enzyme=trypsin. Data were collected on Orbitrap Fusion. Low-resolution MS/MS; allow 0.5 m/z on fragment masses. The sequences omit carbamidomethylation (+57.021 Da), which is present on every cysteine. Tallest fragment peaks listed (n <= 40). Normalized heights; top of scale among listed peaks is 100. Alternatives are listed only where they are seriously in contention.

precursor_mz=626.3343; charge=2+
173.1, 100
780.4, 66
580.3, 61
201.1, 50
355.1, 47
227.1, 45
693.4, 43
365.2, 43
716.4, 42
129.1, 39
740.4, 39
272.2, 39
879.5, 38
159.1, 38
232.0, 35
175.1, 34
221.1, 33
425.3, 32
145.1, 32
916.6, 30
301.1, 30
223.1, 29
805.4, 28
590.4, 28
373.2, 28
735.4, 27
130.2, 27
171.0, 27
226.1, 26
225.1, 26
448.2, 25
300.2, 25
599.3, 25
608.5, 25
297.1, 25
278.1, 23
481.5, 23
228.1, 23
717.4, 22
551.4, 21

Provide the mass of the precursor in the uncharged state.
Mass (neutral) 1250.654 Da, computed as (m/z − 1.00728) × 2.

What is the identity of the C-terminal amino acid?
That is lysine (K).

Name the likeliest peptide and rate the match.
TAVTVSLGSAM(+15.99)AK
How sure: near certain, 99%

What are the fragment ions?
129.1 is y1-H2O, 145.1 is a2, 173.1 is b2, 272.2 is b3, 365.2 is y3, 373.2 is b4, 580.3 is y6, 693.4 is y7, 780.4 is y8, 879.5 is y9

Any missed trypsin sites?
Zero.